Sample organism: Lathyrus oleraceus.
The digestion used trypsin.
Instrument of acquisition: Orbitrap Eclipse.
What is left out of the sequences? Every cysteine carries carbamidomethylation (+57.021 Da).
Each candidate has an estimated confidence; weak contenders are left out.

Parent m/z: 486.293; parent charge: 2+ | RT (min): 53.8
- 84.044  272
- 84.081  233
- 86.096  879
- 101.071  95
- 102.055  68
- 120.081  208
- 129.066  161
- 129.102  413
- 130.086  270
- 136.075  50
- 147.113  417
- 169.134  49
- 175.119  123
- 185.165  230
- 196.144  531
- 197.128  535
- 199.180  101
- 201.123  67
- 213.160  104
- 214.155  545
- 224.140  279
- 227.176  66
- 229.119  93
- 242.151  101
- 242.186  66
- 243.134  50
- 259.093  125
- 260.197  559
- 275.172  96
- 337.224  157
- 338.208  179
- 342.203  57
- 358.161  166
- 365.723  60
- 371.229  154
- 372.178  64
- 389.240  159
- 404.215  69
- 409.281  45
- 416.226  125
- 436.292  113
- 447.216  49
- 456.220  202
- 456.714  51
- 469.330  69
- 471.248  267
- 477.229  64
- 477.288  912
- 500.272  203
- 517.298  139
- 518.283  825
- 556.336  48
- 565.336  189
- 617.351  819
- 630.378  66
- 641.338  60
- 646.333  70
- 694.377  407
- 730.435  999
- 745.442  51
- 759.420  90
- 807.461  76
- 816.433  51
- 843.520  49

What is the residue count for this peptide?
It has 8 residues.

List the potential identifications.
QILVEELK
ID confidence: 0.99

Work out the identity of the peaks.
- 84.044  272 immonium E-H2O
- 84.081  233 immonium K-NH3
- 86.096  879 immonium L/I
- 101.071  95 a1
- 102.055  68 immonium E
- 120.081  208 ?
- 129.066  161 ?
- 129.102  413 y1-H2O
- 130.086  270 y1-NH3
- 136.075  50 ?
- 147.113  417 y1
- 169.134  49 ?
- 175.119  123 ?
- 185.165  230 int. LV-CO
- 196.144  531 ?
- 197.128  535 ?
- 199.180  101 int. IL-CO
- 201.123  67 int. VE-CO
- 213.160  104 int. LV
- 214.155  545 a2
- 224.140  279 b2-H2O
- 227.176  66 int. IL
- 229.119  93 int. VE
- 242.151  101 b2
- 242.186  66 y2-H2O
- 243.134  50 int. EL
- 259.093  125 int. EE
- 260.197  559 y2
- 275.172  96 ?
- 337.224  157 b3-H2O
- 338.208  179 b3-NH3
- 342.203  57 int. LVE
- 358.161  166 int. VEE
- 365.723  60 y6++
- 371.229  154 y3-H2O
- 372.178  64 int. EEL
- 389.240  159 y3
- 404.215  69 ?
- 409.281  45 ?
- 416.226  125 ?
- 436.292  113 b4-H2O
- 447.216  49 ?
- 456.220  202 ?
- 456.714  51 ?
- 469.330  69 ?
- 471.248  267 int. LVEE
- 477.229  64 ?
- 477.288  912 p-H2O++
- 500.272  203 y4-H2O
- 517.298  139 ?
- 518.283  825 y4
- 556.336  48 ?
- 565.336  189 b5-H2O
- 617.351  819 y5
- 630.378  66 ?
- 641.338  60 ?
- 646.333  70 ?
- 694.377  407 b6-H2O
- 730.435  999 y6
- 745.442  51 ?
- 759.420  90 ?
- 807.461  76 b7-H2O
- 816.433  51 ?
- 843.520  49 y7
Likely co-fragmented peptide: VKDQVQEILEGAK (3+, m/z 486.27): y3 275.172, y4 404.215, y5 517.298, y7 759.420